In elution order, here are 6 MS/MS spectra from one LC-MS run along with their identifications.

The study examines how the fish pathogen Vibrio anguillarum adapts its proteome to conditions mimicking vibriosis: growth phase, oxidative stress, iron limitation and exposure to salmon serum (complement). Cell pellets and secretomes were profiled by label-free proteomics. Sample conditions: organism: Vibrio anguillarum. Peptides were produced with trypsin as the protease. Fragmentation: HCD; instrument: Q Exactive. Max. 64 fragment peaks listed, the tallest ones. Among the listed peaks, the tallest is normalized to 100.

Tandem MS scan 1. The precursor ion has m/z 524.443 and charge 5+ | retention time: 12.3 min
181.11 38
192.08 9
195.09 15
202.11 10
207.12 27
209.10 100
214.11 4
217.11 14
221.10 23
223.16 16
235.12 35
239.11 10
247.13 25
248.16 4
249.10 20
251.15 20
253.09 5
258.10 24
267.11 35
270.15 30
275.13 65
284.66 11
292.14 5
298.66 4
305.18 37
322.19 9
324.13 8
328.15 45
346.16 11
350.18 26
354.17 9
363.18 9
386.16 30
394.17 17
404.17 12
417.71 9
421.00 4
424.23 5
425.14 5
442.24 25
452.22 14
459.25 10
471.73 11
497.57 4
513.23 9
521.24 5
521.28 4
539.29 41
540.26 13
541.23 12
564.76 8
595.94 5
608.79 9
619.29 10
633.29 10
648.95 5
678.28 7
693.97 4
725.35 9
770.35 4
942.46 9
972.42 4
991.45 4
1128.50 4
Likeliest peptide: HAHLHEHEHHHHHHEHPHGTK
How sure: confident, 99%
Mods: none | Monoisotopic mass: 2617.1833 Da | Measured neutral mass: 2617.179 Da | Stretches of unproven order: H1-A2, H7-E8, H14-H16, T20-K21
Annotated peaks: 248.16 y2, 305.18 y3, 442.24 y4, 539.29 y5, 270.15 y5++, 942.46 y8, 471.73 y8++, 540.26 y9++, 608.79 y10++, 497.57 y12+++, 209.10 b2, 346.16 b3, 459.25 b4, 298.66 b5++, 725.35 b6, 363.18 b6++, 991.45 b8, 1128.50 b9, 564.76 b9++, 633.29 b10++, 770.35 b12++, 693.97 b16+++, 424.23 y4-H2O, 521.28 y5-H2O, 328.15 b3-H2O, 354.17 b6-H2O++, 181.11 a2, 195.09 int HG, 207.12 int HP-CO, 223.16 int HL-CO, 235.12 int HP, 239.11 int HE-CO, 247.13 int HH-CO, 249.10 int HE-H2O, 251.15 int HL, 267.11 int HE, 275.13 int HH, 292.14 int PHG, 322.19 int AHL, 386.16 int HEH-H2O, 404.17 int HEH, 541.23 int HEHH

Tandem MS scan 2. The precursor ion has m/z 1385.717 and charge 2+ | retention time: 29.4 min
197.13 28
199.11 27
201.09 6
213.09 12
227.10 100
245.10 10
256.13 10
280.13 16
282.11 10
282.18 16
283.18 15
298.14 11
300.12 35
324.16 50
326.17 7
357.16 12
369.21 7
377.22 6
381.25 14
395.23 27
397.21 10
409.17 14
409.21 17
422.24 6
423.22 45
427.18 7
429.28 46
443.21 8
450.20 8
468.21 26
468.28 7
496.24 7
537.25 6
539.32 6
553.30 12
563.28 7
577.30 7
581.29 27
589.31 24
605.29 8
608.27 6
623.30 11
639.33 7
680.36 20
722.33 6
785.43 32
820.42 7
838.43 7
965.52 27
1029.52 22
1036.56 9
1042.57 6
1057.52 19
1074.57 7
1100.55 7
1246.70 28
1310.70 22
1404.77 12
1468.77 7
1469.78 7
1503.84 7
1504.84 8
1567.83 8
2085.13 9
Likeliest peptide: EAPEPVPDSPAIVSAPLAPM(+15.99)PVC(+57.02)PGKK
How sure: probable, 90%
Mods: oxidation on M20 and carbamidomethylation on C23 | Monoisotopic mass: 2769.4081 Da | Measured neutral mass: 2769.419 Da | Stretches of unproven order: E1-A2, P5-V6, P7-I12, S14-A15, P16-L17, P19-M20, P21-V22, P24-K27
Annotated peaks: 429.28 y4, 589.31 y5, 785.43 y7, 1029.52 y9, 1100.55 y10, 1310.70 y12, 1468.77 y14, 1567.83 y15, 1074.57 y21++, 201.09 b2, 298.14 b3, 427.18 b4, 623.30 b6, 965.52 y9-CH4SO, 1036.56 y10-CH4SO, 1246.70 y12-CH4SO, 1404.77 y14-CH4SO, 1503.84 y15-CH4SO, 1042.57 y21-CH4SO++, 280.13 b3-H2O, 409.17 b4-H2O, 605.29 b6-H2O, 256.13 int SPA, 282.11 int PDS-H2O, 282.18 int PAI, 283.18 int PGK, 300.12 int PDS, 324.16 int PEP, 326.17 int EPV, 357.16 int PVC(+57.02), 369.21 int SPAI, 381.25 int PAIV, 409.21 int PVPD, 423.22 int PEPV, 443.21 int C(+57.02)PGK, 468.21 int PDSPA, 468.28 int PAIVS, 496.24 int PVPDS, 539.32 int PAIVSA, 581.29 int PDSPAI, 639.33 int PVC(+57.02)PGK, 1469.78 y14 13C, 1504.84 y15-CH4SO 13C

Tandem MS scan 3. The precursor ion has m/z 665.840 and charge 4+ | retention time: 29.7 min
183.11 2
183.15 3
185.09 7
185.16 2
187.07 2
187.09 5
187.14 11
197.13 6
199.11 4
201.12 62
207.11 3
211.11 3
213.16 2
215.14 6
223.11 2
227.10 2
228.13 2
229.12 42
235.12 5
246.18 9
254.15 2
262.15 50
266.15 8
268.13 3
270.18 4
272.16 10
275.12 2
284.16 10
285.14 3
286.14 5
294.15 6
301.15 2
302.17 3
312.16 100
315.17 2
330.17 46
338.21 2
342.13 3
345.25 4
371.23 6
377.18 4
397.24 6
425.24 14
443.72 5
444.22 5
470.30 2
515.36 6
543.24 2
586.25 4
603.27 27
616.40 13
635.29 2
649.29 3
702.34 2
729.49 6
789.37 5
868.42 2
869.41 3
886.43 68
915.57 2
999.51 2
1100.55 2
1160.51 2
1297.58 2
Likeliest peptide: KGDGSYGAWTHHPTSYWLTGLVVK
How sure: probable, 90%
Mods: none | Monoisotopic mass: 2659.3183 Da | Measured neutral mass: 2659.331 Da | Stretches of unproven order: K1-D3, G4-S5, Y6-H11, P13-Y16, G20-L21, V23-K24
Annotated peaks: 246.18 y2, 345.25 y3, 515.36 y5, 616.40 y6, 729.49 y7, 915.57 y8, 301.15 b3, 223.11 b5++, 1160.51 b11, 1297.58 b12, 649.29 b12++

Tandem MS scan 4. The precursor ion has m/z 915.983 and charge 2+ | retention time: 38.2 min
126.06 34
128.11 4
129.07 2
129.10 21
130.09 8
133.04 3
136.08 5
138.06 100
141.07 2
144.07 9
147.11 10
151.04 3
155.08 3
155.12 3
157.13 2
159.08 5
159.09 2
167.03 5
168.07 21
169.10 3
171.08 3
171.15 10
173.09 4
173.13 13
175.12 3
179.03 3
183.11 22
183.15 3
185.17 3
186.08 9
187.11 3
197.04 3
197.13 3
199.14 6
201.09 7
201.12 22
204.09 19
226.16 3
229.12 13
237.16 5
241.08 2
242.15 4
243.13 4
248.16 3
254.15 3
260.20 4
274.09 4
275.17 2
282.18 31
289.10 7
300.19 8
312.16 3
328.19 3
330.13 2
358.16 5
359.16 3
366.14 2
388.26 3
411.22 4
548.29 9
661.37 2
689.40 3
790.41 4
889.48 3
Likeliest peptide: VTVVEEADVVEIC(+57.02)GALK
How sure: confident, 99%
Mods: carbamidomethylation on C13 | Monoisotopic mass: 1829.9445 Da | Measured neutral mass: 1829.951 Da | Stretches of unproven order: V1-T2, V4-V9, G14-A15
Annotated peaks: 147.11 y1, 260.20 y2, 388.26 y4, 548.29 y5, 661.37 y6, 790.41 y7, 889.48 y8, 201.12 b2, 300.19 b3, 129.10 y1-H2O, 130.09 y1-NH3, 183.11 b2-H2O, 282.18 b3-H2O, 173.13 a2, 242.15 int GAL, 289.10 int C(+57.02)GA, 328.19 int VVE, 330.13 int EEA, 358.16 int VEE, 133.04 imm. C(cam)

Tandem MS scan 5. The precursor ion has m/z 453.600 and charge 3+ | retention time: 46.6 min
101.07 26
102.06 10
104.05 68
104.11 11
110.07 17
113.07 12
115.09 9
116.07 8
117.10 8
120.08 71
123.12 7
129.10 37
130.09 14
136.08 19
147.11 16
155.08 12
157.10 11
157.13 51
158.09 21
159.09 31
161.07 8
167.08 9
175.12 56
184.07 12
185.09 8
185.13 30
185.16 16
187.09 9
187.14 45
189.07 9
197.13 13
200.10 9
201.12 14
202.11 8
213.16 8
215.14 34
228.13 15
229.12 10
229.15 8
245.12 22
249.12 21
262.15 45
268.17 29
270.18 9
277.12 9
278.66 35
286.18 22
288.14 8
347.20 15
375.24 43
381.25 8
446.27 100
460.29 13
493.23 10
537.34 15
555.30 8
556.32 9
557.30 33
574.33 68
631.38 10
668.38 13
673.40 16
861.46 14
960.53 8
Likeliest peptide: LATLVGMVQALSR
How sure: confident, 99%
Mods: none | Monoisotopic mass: 1357.7752 Da | Measured neutral mass: 1357.778 Da | Stretches of unproven order: L1-A2, G6-M7
Annotated peaks: 175.12 y1, 262.15 y2, 375.24 y3, 446.27 y4, 574.33 y5, 673.40 y6, 861.46 y8, 960.53 y9, 185.13 b2, 286.18 b3, 158.09 y1-NH3, 245.12 y2-NH3, 556.32 y5-H2O, 557.30 y5-NH3, 278.66 y5-H2O++, 268.17 b3-H2O, 381.25 b4-H2O, 537.34 b6-H2O, 668.38 b7-H2O, 157.13 a2, 129.10 int VG-CO, 157.10 int VG, 161.07 int GM-CO, 185.16 int LV-CO, 187.14 int TL-CO, 189.07 int GM, 197.13 int TL-H2O, 200.10 int QA, 201.12 int LS, 213.16 int LV, 215.14 int TL, 228.13 int VQ, 270.18 int LVG, 288.14 int VGM, 101.07 imm. Q, 104.05 imm. M

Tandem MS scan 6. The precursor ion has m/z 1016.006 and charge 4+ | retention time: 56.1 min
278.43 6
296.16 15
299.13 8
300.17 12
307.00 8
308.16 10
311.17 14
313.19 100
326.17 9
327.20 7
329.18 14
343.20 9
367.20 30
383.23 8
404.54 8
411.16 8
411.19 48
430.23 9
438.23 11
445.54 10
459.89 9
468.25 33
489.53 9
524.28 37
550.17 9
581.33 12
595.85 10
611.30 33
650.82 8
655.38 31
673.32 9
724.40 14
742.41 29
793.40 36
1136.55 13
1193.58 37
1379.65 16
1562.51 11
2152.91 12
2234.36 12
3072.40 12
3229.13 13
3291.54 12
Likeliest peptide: NVVTQLSPPTDLSTQSNADTGELTVLWGGANTPDITGYK
How sure: probable, 90%
Mods: none | Monoisotopic mass: 4059.9913 Da | Measured neutral mass: 4059.995 Da | Stretches of unproven order: N1-V3, T4-L6, P8-L26, G29-T32, P33-D34, G37-K39
Annotated peaks: 367.20 y3, 468.25 y4, 581.33 y5, 793.40 y7, 1136.55 y11, 1193.58 y12, 1379.65 y13, 313.19 b3, 655.38 b6, 742.41 b7, 296.16 b3-NH3, 524.28 b5-H2O, 724.40 b7-H2O, 300.17 int LW, 311.17 int VTQ-H2O, 326.17 int PDI, 329.18 int VTQ, 343.20 int TQL, 411.19 int PPTD, 430.23 int TQLS, 611.30 int PPTDLS